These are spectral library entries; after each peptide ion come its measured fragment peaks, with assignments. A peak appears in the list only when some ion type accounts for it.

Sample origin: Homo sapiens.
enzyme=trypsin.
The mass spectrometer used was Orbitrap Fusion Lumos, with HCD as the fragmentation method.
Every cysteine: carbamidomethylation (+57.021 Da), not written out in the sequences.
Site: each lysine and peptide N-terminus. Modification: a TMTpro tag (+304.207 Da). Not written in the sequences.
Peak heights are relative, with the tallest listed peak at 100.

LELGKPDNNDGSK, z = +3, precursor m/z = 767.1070
BEGIN PEAKS
305.213;48 [intact tag]
390.302;14 [a1]
418.296;54 [b1]
451.317;68 [y1]
547.339;29 [b2]
575.375;68 [b5^2+]
595.370;74 [y3]
660.422;23 [b3]
681.413;47 [b7^2+]
761.098;23 [precursor-18^3+]
820.442;23 [y10^2+]
852.969;42 [b10^2+]
876.985;23 [y11^2+]
938.480;48 [y6]
941.506;21 [y12^2+]
1149.742;18 [b5]
1150.556;100 [y8]
END PEAKS
Reliability: 99%

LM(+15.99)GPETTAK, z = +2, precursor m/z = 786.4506
BEGIN PEAKS
305.214;10 [intact tag]
390.303;10 [a1]
418.298;20 [b1]
451.319;17 [y1]
501.335;5 [b2-64]
522.357;8 [y2]
558.356;4 [b3-64]
565.333;6 [b2]
622.355;4 [b3]
623.404;8 [y3]
719.412;5 [b4]
724.451;8 [y4]
754.450;100 [precursor-64^2+]
777.444;3 [precursor-18^2+]
784.451;4 [b5-64]
848.449;3 [b5]
885.498;3 [b6-64]
949.498;2 [b6]
950.546;8 [y6]
1007.568;14 [y7]
1050.547;2 [b7]
1057.582;3 [b8-64]
1090.605;14 [y8-64]
1121.580;4 [b8]
1154.603;5 [y8]
END PEAKS
Reliability: 99%

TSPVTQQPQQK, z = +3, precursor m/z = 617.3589
BEGIN PEAKS
198.123;6 [internal-QP-28]
212.102;6 [internal-TQ-18]
226.118;23 [internal-QP]
230.113;23 [internal-TQ]
257.124;6 [internal-QQ]
281.679;11 [y2-17^2+]
305.214;9 [intact tag]
354.177;8 [internal-QQP]
358.172;8 [internal-TQQ]
394.235;14 [y4-17^2+]
402.748;35 [y4^2+]
406.262;16 [b1]
451.319;55 [y1]
475.283;18 [b2-18]
493.294;59 [b2]
561.367;5 [y2-18]
562.351;21 [a3]
579.378;52 [y2]
590.346;8 [b3]
661.420;24 [a4]
689.414;82 [b4]
707.436;15 [y3]
772.451;13 [b5-18]
787.464;4 [y4-17]
790.462;32 [b5]
804.489;100 [y4]
890.525;5 [a6]
900.509;8 [b6-18]
915.520;7 [y5-17]
918.520;23 [b6]
1018.584;6 [a7]
1046.578;25 [b7]
END PEAKS
Reliability: 99%

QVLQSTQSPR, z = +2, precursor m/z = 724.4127
BEGIN PEAKS
158.092;7 [y1-17]
175.118;10 [y1]
255.145;50 [y2-17]
272.171;32 [y2]
305.214;19 [intact tag]
317.146;6 [internal-QST]
342.177;19 [y3-17]
359.203;19 [y3]
405.277;15 [a1]
433.272;100 [b1]
487.262;10 [y4]
504.346;13 [a2]
532.341;53 [b2]
588.309;11 [y5]
645.425;51 [b3]
675.341;25 [y6]
715.407;36 [precursor-18^2+]
715.900;62 [precursor-17^2+]
773.483;46 [b4]
786.374;8 [y7-17]
803.399;38 [y7]
860.514;13 [b5]
916.483;77 [y8]
943.550;9 [b6-18]
961.562;16 [b6]
1015.551;94 [y9]
1071.607;10 [b7-18]
1089.619;23 [b7]
1158.640;8 [b8-18]
1176.652;30 [b8]
END PEAKS
Reliability: 99%